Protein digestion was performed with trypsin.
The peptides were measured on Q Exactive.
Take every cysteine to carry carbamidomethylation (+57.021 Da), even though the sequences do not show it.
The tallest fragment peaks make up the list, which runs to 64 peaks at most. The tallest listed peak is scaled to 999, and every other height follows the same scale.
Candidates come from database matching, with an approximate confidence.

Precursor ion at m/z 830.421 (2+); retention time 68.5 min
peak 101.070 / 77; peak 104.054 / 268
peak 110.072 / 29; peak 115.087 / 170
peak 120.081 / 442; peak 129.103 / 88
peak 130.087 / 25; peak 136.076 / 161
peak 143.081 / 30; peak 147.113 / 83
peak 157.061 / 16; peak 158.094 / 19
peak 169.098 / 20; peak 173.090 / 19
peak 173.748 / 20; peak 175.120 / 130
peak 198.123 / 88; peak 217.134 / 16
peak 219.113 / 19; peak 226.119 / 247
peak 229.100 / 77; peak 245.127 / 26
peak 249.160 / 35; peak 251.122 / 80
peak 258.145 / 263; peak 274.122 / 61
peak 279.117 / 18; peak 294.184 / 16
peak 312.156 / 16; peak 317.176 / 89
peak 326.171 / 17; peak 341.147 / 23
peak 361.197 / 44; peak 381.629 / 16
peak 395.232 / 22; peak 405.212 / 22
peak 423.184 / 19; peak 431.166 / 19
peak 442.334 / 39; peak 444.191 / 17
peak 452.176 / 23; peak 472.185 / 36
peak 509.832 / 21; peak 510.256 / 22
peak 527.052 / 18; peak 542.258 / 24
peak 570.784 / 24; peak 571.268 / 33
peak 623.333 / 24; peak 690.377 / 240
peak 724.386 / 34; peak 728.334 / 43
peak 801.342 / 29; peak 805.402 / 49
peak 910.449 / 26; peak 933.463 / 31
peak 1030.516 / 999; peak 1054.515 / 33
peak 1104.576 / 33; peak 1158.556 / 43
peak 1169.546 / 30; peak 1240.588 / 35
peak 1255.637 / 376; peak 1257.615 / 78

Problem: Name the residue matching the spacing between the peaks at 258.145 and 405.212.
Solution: gap=147.067; residue=phenylalanine (F); residue mass=147.068

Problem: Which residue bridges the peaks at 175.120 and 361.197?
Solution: The peaks are 186.077 apart, matching tryptophan (W) with residue mass 186.079.

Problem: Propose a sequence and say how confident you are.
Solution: {"SGIFPQPQDMVVWR": "99%"}

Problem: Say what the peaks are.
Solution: 101.070 Imm-Q; 104.054 Imm-M; 120.081 Imm-F; 158.094 y_1-17; 175.120 y_1; 198.123 PQ-28 internal; 217.134 FP-28 internal; 226.119 PQ internal; 245.127 FP internal; 258.145 b_3; 341.147 PQD internal; 361.197 y_2; 405.212 b_4; 472.185 PQDM internal; 570.784 y_9-18^2; 690.377 y_5; 805.402 y_6; 933.463 y_7; 1030.516 y_8; 1255.637 y_10
Probable second peptide in the scan: AAMFADGSWTLDTFK/2 at m/z 830.89, with 143.081 b_2; 147.113 y_1; 274.122 b_3; 294.184 y_2; 395.232 y_3; 510.256 y_4; 724.386 y_6; 1054.515 y_9; 1169.546 y_10; 1240.588 y_11